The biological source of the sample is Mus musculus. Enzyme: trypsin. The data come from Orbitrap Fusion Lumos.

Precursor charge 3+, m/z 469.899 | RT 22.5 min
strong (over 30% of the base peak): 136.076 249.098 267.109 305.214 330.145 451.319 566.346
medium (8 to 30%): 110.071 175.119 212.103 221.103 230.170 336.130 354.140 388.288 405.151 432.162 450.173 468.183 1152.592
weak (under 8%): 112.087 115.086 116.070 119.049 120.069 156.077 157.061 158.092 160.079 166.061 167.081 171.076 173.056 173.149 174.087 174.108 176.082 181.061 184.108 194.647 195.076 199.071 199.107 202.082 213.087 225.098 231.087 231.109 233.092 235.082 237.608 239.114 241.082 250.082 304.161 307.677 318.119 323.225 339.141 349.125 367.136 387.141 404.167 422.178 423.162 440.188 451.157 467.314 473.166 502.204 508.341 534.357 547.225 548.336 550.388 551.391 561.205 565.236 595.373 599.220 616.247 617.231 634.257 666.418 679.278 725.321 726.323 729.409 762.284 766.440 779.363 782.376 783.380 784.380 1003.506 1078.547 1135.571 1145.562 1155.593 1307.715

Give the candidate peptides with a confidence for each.
EHSNPNYDK[+304.2071] - 99%

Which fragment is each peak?
| m/z | ion |
|---|---|
| 110.071 | imm H |
| 136.076 | imm Y |
| 174.087 | int SN-CO |
| 184.108 | int NP-CO |
| 202.082 | int SN |
| 212.103 | int NP |
| 225.098 | int HS |
| 239.114 | a2 |
| 249.098 | b2-H2O |
| 267.109 | b2 |
| 305.214 | tag ion |
| 336.130 | b3-H2O |
| 339.141 | int HSN |
| 354.140 | b3 |
| 440.188 | a4 |
| 450.173 | b4-H2O |
| 451.157 | b4-NH3 |
| 451.319 | y1 |
| 468.183 | b4 |
| 547.225 | b5-H2O |
| 548.336 | y2-H2O |
| 565.236 | b5 |
| 566.346 | y2 |
| 679.278 | b6 |
| 729.409 | y3 |

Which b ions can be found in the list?
b2, b3, b4, b5 and b6.

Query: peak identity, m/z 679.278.
m/z 679.278 is identified as b6, representing the first 6 residues (EHSNPN), charge 1+.